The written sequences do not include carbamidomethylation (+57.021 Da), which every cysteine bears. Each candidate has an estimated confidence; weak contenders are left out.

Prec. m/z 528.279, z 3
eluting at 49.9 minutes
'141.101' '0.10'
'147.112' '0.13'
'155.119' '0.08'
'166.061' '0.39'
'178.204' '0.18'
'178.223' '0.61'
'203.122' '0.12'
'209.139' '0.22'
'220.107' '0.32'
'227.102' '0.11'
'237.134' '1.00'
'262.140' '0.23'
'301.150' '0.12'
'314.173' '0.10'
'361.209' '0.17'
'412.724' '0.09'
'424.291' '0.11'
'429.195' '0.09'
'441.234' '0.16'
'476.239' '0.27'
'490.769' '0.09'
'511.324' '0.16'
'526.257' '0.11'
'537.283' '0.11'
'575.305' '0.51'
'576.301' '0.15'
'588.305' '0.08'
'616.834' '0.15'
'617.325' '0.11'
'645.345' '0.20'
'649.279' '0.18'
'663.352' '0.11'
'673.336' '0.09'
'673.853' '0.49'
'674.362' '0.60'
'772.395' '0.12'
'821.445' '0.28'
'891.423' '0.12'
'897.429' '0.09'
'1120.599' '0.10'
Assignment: VHPEGK[GG]FVVDVDK
Estimated probability: 99%
Competing matches: nothing close
Modifications: a diglycine remnant of ubiquitin on K6; Bond coverage: 8 of 12; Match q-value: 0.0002; Protein: 26S proteasome regulatory subunit 8 (PSMC5, P62195); Neutral mass: 1581.815 Da; Residues the ladder does not order: V1-H2, P3-E4, G5-K6, F7-V8
Identified fragments:
- y1, 147.112
- y2, 262.140
- y3, 361.209
- y4, 476.239
- y5, 575.305
- y7, 821.445
- y9, 1120.599
- y11^2+, 673.853
- b2, 237.134
- a2, 209.139
- internal PE, 227.102
- internal VVD, 314.173
- internal VDVD, 429.195
- internal PEGK[GG]F, 673.336
- internal PEGK[GG]FV, 772.395

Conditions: The sample analysed here came from Homo sapiens. Recorded for this sample: strain: HEK293T; material: cells; extract: K-ε-GG ubiquitin remnant peptide enrichment. Protein cleavage by trypsin. Instrument: Orbitrap Fusion Lumos, HCD.